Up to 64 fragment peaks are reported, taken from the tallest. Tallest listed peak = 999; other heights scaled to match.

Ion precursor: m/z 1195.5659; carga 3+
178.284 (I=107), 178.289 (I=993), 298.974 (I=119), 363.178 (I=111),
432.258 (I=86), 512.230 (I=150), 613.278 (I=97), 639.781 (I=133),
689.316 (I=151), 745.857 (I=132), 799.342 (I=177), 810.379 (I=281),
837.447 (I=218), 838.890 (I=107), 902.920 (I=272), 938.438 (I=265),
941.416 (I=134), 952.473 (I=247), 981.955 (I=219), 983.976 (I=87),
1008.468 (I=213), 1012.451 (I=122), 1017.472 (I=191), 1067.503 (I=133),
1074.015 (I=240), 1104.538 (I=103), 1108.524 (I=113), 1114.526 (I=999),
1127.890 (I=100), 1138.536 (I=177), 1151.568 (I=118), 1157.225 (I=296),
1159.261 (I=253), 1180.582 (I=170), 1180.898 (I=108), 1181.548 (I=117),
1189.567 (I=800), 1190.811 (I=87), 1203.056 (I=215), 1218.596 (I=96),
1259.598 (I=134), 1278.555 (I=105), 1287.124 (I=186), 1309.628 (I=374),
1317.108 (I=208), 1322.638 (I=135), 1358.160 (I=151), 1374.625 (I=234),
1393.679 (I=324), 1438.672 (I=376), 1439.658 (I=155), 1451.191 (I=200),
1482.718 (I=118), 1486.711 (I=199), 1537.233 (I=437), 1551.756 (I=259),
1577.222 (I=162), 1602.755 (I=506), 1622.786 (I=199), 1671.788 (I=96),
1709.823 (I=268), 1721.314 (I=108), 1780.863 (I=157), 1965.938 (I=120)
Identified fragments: 363.178 b3-H2O, 432.258 y3, 512.230 b4, 613.278 b5, 639.781 b12^2, 689.316 b13^2, 745.857 b14^2, 799.342 b7, 810.379 b15^2, 837.447 y6, 838.890 b16^2, 902.920 b17^2, 938.438 b18^2, 941.416 b9, 952.473 y7, 981.955 b19^2, 1008.468 b20-H2O^2, 1012.451 b10, 1017.472 b20^2, 1067.503 y8, 1074.015 b21^2, 1104.538 y19^2, 1114.526 y30^3, 1138.536 b22^2, 1157.225 y31^3, 1180.582 y9, 1189.567 prec-H2O^3, 1203.056 b23^2, 1218.596 y21^2, 1259.598 b24^2, 1278.555 b12, 1287.124 y22^2, 1309.628 y10, 1317.108 b25^2, 1322.638 y23^2, 1358.160 y24^2, 1374.625 b26^2, 1393.679 y25^2, 1438.672 y11, 1451.191 y26^2, 1486.711 y27^2, 1537.233 y28^2, 1551.756 y12, 1577.222 b29^2, 1602.755 y29^2, 1622.786 y13, 1709.823 y14, 1780.863 y15, 1965.938 y17
Hits: {"DKHMTADAAAHEVIEGQASALEELDDEYLKER": "very strong"}
Elemental formula: C151H238N42O57S
Error: +0.6 ppm
Matched intensity: 81%
Protein: Phosphoenolpyruvate-protein phosphotransferase (ptsI, P08839)
Position in protein: 95-126
Order not fixed by the main ion series: E27-L29, K30-R32

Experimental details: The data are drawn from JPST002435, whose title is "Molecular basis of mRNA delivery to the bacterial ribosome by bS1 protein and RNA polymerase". Taxonomy: Escherichia coli. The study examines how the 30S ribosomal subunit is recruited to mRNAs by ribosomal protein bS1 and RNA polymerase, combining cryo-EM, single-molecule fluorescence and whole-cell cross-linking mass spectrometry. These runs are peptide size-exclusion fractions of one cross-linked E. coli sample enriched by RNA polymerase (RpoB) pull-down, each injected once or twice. The sample: fraction: peptide SEC fraction 6. Proteins were subjected to digestion with trypsin. Note that the data were acquired on Orbitrap Fusion Lumos with HCD fragmentation.